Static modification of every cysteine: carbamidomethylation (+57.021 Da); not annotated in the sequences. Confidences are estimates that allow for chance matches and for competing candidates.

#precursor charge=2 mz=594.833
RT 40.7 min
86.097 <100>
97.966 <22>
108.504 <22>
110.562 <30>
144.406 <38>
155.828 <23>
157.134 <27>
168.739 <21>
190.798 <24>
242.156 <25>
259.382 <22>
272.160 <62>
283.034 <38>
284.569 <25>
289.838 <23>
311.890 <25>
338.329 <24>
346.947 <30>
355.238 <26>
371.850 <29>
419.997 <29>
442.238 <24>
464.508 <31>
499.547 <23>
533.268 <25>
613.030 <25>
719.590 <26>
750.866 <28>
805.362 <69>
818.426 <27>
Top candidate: TGLVITAGGGGASK, probability 60%
Observed mass: 1187.651 Da
Peak assignments:
- y7, 533.268
- y10, 818.426
- b3, 272.160
- imm. L/I, 86.097

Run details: The sample was prepared from Sparus aurata. Sample details: material: liver; trial: overcrowding; time: 54 days. Protease for the digest: trypsin. The instrument used was Q Exactive.